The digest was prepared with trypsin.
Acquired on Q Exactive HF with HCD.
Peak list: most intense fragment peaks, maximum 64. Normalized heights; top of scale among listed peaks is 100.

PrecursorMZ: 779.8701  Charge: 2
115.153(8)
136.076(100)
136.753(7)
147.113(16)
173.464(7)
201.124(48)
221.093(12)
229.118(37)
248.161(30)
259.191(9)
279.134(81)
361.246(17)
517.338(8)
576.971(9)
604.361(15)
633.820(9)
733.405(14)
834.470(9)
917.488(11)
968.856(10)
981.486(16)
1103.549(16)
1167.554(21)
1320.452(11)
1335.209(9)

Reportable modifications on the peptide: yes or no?
Yes, this peptide has oxidation on M6.

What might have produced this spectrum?
DLYGEM(ox)TESGVITK, 99%

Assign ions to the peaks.
Imm-Y = 136.076; y1 = 147.113; a2 = 201.124; internal-YG = 221.093; b2 = 229.118; y2 = 248.161; y3 = 361.246; y5 = 517.338; y6 = 604.361; y7 = 733.405; y8 = 834.470; y9-CH4SO = 917.488; y9 = 981.486; y11 = 1167.554

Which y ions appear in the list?
y1, y2, y3, y5, y6, y7, y8, y9 and y11.

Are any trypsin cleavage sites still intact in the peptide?
No missed sites.

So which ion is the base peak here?
The annotation at m/z 136.076 is Imm-Y, which stands for the immonium ion of tyrosine.

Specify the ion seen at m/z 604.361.
That's y6 at m/z 604.361, in other words the last 6 residues (SGVITK), charge 1+.